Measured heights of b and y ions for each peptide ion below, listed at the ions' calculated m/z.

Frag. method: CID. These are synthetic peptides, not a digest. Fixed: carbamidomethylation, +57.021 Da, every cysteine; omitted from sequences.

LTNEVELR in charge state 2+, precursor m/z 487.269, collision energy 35
175.119	5	y1
215.139	23	b2
288.203	14	y2
329.182	3	b3
380.203	15	y6^2
417.246	26	y3
430.727	10	y7^2
458.225	18	b4
516.314	36	y4
557.293	10	b5
645.357	15	y5
686.336	7	b6
759.400	100	y6
799.420	4	b7
860.447	12	y7

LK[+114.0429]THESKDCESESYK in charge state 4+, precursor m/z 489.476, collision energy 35
270.808	2	b6^3
297.672	4	b4^2
356.229	1	b2
362.193	3	b5^2
397.208	5	y3
405.709	2	b6^2
448.207	3	b10^3
451.682	2	y7^2
457.277	2	b3
469.756	15	b7^2
477.217	3	b11^3
500.209	3	y12^3
520.232	2	b12^3
526.251	3	y4
527.270	4	b8^2
533.891	29	y13^3
549.242	2	b13^3
573.243	2	y9^2
594.336	2	b4
603.597	2	b14^3
613.283	6	y5
614.604	100	y14^3
616.759	11	y10^2
671.806	5	b10^2
681.280	11	y11^2
749.809	1	y12^2
800.333	3	y13^2
823.360	3	b13^2

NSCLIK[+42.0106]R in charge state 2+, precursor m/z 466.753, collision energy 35
175.119	9	y1
202.082	11	b2
345.224	26	y2
362.113	12	b3
366.215	14	y5^2
409.731	19	y6^2
458.309	100	y3
475.197	4	b4
571.393	26	y4
588.281	9	b5
731.423	36	y5
758.387	11	b6
818.455	2	y6

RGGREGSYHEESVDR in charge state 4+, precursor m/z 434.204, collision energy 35
175.119	16	y1
195.111	1	y3^2
214.130	2	b2
238.627	2	y4^2
290.146	17	y2
291.135	2	y7^3
334.162	23	b9^3
350.678	6	b7^2
367.669	14	y6^2
377.176	47	b10^3
389.214	9	y3
393.507	1	y10^3
420.190	62	b11^3
427.252	1	b4
449.201	12	b12^3
476.246	36	y4
500.739	100	b9^2
507.562	1	y13^3
517.731	1	y8^2
520.566	59	b14^3
526.569	3	y14^3
561.247	1	y9^2
565.260	5	b10^2
589.757	2	y10^2
605.289	20	y5
629.782	5	b11^2
654.279	1	y11^2
673.298	1	b12^2
734.332	10	y6

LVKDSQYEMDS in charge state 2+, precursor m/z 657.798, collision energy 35
213.160	7	b2
221.077	8	y2
341.255	3	b3
352.117	12	y3
417.721	2	b7^2
456.282	8	b4
481.160	10	y4
482.243	12	b8^2
543.314	8	b5
547.763	9	b9^2
601.256	5	y10^2
605.276	100	b10^2
644.223	17	y5
671.372	26	b6
772.282	4	y6
834.436	33	b7
859.314	4	y7
963.478	49	b8
974.341	11	y8
1094.519	37	b9
1102.436	34	y9
1209.546	1	b10

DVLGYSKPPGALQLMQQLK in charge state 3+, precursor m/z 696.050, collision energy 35
215.103	5	b2
260.197	2	y2
324.181	1	y5^2
328.187	6	b3
380.723	1	y6^2
385.208	6	b4
388.255	4	y3
430.729	2	b8^2
444.752	4	y7^2
479.256	2	b9^2
501.294	4	y8^2
516.314	8	y4
536.813	2	y9^2
543.285	4	b11^2
548.271	15	b5
565.324	5	y10^2
599.827	9	b12^2
613.850	5	y11^2
635.304	7	b6
647.354	26	y5
662.376	19	y12^2
663.856	14	b13^2
720.398	21	b14^2
726.424	13	y13^2
760.439	20	y6
763.398	7	b7
769.940	26	y14^2
785.919	6	b15^2
849.948	5	b16^2
851.471	32	y15^2
860.451	1	b8
879.982	100	y16^2
888.497	13	y7
913.977	5	b17^2
936.524	63	y17^2
957.504	3	b9
970.519	45	b18^2
986.058	1	y18^2
1001.581	3	y8
1085.563	4	b11
1198.647	4	b12

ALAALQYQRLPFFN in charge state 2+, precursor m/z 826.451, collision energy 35
280.129	5	y2
327.203	1	b4
440.287	2	b5
508.288	3	b9^2
524.250	58	y4
564.830	2	b10^2
568.345	3	b6
613.356	2	b11^2
637.334	16	y5
663.354	1	y10^2
686.890	9	b12^2
731.409	6	b7
734.391	2	y12^2
760.425	33	b13^2
793.436	12	y6
859.467	5	b8
921.494	6	y7
1015.568	21	b9
1084.557	8	y8
1128.652	100	b10
1212.616	4	y9
1325.700	1	y10
1372.774	7	b12

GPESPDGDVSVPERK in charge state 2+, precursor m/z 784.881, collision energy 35
284.124	3	b3
303.214	7	y2
371.156	7	b4
493.767	3	y9^2
529.309	100	y4
551.280	2	y10^2
583.236	18	b6
599.807	20	y11^2
628.378	9	y5
640.257	2	b7
643.323	54	y12^2
707.844	13	y13^2
711.828	4	b14^2
715.410	21	y6
755.284	23	b8
756.370	6	y14^2
814.478	36	y7
854.353	8	b9
929.505	4	y8
941.385	4	b10
986.527	38	y9
1040.453	35	b11
1101.553	4	y10
1198.606	39	y11
1266.548	4	b13
1285.638	10	y12
1414.681	2	y13
1422.650	1	b14

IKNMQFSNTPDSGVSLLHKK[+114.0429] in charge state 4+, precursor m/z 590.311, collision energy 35
242.186	3	b2
261.156	1	y1
263.658	1	y3^2
308.168	2	b5^2
356.229	2	b3
381.702	3	b6^2
389.251	2	y2
420.259	2	y6^2
425.218	5	b7^2
432.242	28	y11^3
465.925	5	y12^3
469.793	2	y7^2
482.239	4	b8^2
487.270	3	b4
498.303	11	y8^2
503.939	2	y13^3
526.310	4	y3
532.763	27	b9^2
541.819	5	y9^2
581.290	36	b10^2
581.972	24	y15^3
599.333	3	y10^2
615.328	5	b5
624.659	3	y16^3
638.803	2	b11^2
639.394	3	y4
647.859	100	y11^2
657.332	2	b18^3
668.339	1	y17^3
682.319	1	b12^2
698.383	10	y12^2
700.030	9	b19^3
706.353	7	y18^3
710.830	1	b13^2
749.051	5	y19^3
752.478	2	y5
755.405	18	y13^2
760.364	2	b14^2
762.397	8	b6
798.921	7	y14^2
803.880	1	b15^2
839.510	1	y6
849.429	3	b7
872.455	3	y15^2
936.484	2	y16^2
963.472	3	b8
1064.519	4	b9

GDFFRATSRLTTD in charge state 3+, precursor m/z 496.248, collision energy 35
173.056	6	b2
235.092	13	y2
303.166	1	y5^2
312.150	1	b5^2
320.124	4	b3
336.140	2	y3
347.669	2	b6^2
397.206	3	y7^2
398.193	15	b7^2
432.725	7	y8^2
441.709	3	b8^2
449.224	3	y4
467.193	2	b4
510.775	10	y9^2
519.759	7	b9^2
576.301	12	b10^2
584.309	25	y10^2
605.325	3	y5
623.294	1	b5
626.825	33	b11^2
657.844	100	y11^2
677.349	40	b12^2
692.357	11	y6
694.331	2	b6
793.405	2	y7